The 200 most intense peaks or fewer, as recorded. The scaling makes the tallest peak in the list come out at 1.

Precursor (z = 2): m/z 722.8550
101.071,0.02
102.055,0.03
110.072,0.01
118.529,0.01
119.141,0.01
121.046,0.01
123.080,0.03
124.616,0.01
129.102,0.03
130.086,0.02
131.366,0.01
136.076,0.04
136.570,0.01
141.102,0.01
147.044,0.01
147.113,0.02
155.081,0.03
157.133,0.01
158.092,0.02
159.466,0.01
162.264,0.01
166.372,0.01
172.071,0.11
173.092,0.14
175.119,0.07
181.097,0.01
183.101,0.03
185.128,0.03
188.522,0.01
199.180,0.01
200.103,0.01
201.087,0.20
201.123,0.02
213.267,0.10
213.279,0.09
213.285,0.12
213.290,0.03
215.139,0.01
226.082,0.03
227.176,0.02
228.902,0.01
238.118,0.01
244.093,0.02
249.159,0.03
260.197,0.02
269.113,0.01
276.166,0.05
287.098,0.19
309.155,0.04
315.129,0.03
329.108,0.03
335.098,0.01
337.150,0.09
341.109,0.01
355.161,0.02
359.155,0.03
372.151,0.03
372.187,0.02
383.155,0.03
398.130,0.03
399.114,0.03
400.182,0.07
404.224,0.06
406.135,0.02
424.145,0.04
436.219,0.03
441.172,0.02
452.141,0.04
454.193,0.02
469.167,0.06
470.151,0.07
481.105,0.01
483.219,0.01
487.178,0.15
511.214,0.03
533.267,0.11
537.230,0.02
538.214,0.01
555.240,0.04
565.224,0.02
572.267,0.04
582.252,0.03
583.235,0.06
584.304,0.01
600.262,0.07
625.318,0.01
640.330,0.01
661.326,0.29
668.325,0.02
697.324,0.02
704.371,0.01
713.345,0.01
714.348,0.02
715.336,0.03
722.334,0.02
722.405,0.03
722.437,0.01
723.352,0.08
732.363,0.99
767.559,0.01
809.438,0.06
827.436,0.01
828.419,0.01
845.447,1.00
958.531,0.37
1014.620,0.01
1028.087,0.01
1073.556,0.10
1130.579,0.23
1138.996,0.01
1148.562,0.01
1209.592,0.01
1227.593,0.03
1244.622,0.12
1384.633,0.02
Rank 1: AENGDIIAQEQTR (confidence 99%)
Formula: C58H97N19O24
Calculated mass: 1443.6954 Da
Intensity explained: 74%
Protein: Dihydropyrimidinase-related protein 3 (DPYSL3, Q14195)
Protein's organism: Homo sapiens
Neutral mass: 1443.695 Da
Specificity: one end was not made by the enzyme
Peak assignments: 175.12 [y1+], 276.17 [y2+], 404.22 [y3+], 533.27 [y4+], 661.33 [y5+], 732.36 [y6+], 845.45 [y7+], 958.53 [y8+], 1073.56 [y9+], 1130.58 [y10+], 1244.62 [y11+], 201.09 [b2+], 315.13 [b3+], 372.15 [b4+], 487.18 [b5+], 600.26 [b6+], 713.35 [b7+], 158.09 [y1-NH3+], 715.34 [y6-NH3+], 827.44 [y7-H2O+], 828.42 [y7-NH3+], 1227.59 [y11-NH3+], 469.17 [b5-H2O+], 470.15 [b5-NH3+], 582.25 [b6-H2O+], 583.24 [b6-NH3+], 173.09 [a2+], 572.27 [a6+], 157.13 [internal-IA-CO], 172.07 [internal-NG], 185.13 [internal-IA], 199.18 [internal-II-CO], 200.10 [internal-AQ], 226.08 [internal-EN-H2O], 227.18 [internal-II], 244.09 [internal-EN], 287.10 [internal-NGD], 359.16 [internal-EQT], 400.18 [internal-NGDI], 101.07 [immonium Q], 102.06 [immonium E]

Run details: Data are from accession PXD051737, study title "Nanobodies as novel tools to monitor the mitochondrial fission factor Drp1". The sample under study is from Homo sapiens. Sample conditions: strain: U2OS; material: cell lysate pull-down (bound fraction); extract: nanotrap immunoprecipitation. Digestion enzyme: trypsin. Instrument for these spectra: Q Exactive HF. Fragments with a clear isotope pattern were recalculated as singly charged ions.